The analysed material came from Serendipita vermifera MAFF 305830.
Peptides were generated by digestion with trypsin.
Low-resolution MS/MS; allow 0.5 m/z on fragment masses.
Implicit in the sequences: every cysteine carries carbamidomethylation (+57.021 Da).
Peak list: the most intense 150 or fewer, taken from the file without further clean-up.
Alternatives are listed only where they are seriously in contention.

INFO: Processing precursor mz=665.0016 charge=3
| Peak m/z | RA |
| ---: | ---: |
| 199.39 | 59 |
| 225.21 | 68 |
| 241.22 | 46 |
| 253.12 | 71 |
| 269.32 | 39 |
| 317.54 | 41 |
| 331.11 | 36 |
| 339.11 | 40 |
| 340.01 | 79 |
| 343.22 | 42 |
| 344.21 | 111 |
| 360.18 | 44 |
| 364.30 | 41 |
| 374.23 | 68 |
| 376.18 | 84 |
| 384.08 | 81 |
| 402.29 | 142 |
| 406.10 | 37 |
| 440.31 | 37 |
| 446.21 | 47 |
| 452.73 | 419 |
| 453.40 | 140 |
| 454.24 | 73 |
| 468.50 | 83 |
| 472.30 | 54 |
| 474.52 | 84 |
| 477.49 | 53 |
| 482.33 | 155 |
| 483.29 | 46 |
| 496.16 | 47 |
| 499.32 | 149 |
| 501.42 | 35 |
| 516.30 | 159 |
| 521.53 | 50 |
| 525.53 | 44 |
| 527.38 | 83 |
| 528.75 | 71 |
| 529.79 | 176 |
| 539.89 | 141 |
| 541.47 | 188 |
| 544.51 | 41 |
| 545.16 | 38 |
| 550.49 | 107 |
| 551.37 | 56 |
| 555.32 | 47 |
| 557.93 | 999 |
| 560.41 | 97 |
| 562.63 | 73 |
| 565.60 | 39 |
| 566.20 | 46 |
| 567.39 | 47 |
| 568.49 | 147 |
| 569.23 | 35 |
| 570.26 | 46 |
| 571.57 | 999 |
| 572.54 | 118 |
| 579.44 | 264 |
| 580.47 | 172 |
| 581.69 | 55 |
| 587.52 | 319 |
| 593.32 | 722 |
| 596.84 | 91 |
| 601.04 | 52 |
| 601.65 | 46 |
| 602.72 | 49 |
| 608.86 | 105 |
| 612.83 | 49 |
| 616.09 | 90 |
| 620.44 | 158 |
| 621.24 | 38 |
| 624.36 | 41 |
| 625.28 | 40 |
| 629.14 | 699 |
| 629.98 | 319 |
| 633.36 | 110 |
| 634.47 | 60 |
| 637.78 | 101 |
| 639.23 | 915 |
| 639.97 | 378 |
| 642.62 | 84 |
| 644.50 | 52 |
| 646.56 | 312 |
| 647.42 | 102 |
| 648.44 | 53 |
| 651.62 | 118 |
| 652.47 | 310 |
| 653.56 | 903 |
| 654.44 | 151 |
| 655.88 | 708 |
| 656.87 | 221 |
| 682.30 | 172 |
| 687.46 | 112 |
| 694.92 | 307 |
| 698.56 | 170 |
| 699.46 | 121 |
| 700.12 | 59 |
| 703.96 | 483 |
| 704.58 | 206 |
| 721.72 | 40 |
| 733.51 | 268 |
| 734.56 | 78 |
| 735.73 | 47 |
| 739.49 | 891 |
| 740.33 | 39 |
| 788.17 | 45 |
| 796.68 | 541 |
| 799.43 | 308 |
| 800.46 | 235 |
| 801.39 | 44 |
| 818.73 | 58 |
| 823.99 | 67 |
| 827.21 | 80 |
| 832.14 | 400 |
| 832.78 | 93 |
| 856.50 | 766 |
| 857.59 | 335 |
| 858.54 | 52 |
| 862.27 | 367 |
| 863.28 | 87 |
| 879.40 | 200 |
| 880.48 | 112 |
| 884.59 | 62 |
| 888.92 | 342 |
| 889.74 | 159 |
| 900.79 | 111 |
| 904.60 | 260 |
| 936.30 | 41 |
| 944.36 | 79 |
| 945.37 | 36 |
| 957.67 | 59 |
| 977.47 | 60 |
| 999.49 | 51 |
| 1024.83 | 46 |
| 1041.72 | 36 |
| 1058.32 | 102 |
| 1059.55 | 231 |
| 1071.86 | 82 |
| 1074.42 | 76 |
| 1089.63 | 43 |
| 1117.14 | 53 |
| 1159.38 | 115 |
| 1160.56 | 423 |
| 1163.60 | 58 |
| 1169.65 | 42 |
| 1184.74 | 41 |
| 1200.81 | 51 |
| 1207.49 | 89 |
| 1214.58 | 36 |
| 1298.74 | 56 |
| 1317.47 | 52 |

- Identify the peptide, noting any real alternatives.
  {"DTNANAEYPLPEVPHAVR": 0.99}

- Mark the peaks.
  557.93 [y10++]; 639.23 [y11++]; 739.49 [y13++]; 593.32 [y16+++]; 796.68 [y14++]; 703.96 [y12++]; 452.73 [y8++]; 832.14 [y15++]; 888.92 [y16++]; 579.44 [y5]; 904.60 [y8]; 879.40 [b8]; 516.30 [b5]; 482.33 [y4]; 402.29 [b4]; 880.48 [b8 M+1]; 384.08 [b4-H2O]; 483.29 [y4 M+1]; 1089.63 [b10]; 331.11 [b3]; 569.23 [b6-H2O]

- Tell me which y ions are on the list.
  y4, y5, y8, y10, y11, y12, y13, y14, y15 and y16.

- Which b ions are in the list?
  b3, b4, b5, b8 and b10.

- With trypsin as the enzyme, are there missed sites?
  There are none.

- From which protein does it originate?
  Glyoxal oxidase (M408DRAFT_16683, A0A0C2XDS2), residues 320 to 337.